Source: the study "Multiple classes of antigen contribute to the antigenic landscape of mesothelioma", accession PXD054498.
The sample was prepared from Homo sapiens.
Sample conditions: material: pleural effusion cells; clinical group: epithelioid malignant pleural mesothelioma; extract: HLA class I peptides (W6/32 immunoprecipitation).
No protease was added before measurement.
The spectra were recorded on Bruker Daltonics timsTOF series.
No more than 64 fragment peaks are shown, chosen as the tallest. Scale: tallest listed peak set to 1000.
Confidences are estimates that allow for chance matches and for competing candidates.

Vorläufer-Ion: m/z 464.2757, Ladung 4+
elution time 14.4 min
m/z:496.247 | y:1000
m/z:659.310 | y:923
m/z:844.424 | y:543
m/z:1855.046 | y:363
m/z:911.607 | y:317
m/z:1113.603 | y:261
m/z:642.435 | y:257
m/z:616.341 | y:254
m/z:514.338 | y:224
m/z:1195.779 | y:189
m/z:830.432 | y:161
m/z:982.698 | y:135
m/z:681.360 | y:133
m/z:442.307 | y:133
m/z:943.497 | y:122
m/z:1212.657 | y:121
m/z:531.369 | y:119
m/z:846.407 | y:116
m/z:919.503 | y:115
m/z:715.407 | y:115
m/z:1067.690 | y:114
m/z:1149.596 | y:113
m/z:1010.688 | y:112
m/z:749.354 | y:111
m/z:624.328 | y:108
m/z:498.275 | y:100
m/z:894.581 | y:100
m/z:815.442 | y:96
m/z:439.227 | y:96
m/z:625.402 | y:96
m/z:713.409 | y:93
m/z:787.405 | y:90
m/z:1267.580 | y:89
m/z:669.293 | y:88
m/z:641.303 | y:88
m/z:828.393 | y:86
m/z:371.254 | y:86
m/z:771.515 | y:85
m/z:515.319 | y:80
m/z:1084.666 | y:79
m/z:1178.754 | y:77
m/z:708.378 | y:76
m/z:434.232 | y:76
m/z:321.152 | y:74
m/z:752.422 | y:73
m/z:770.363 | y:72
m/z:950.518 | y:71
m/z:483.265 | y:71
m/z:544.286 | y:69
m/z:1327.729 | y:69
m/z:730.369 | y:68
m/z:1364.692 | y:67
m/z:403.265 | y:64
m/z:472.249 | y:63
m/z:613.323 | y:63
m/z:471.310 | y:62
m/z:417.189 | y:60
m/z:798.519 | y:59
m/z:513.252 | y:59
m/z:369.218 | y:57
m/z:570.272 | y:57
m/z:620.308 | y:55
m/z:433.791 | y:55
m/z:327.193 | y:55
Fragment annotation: 439.23 is y3 +TRY, 496.25 is y4 +G, 659.31 is y5 +Y, 787.41 is y6 +K, 844.42 is y7 +G, 943.50 is y8 +V, 472.25 is y8^2+, 1113.60 is y10 +GI, 1212.66 is y11 +V, 514.34 is b4, 642.44 is b5 +K, 371.25 is b6^2+ +V, 798.52 is b7 +G, 911.61 is b8 +I, 1010.69 is b9 +V, 1067.69 is b10 +G, 1195.78 is b11 +K, 321.15 is y2-17, 641.30 is y5-18, 770.36 is y6-17, 369.22 is b3-17, 625.40 is b5-17, 894.58 is b8-17, 1178.75 is b11-17
Best candidate: KRTKKVGIVGKYGTRY
Certainty: 0.99
Chemical formula: C84H144N26O21
Bonds covered: 10 of 15
From protein: Large ribosomal subunit protein eL43 (RPL37A, P61513)
Residues: 3-18
Species: Homo sapiens
Stretches of unproven order: K1-K4, T14-Y16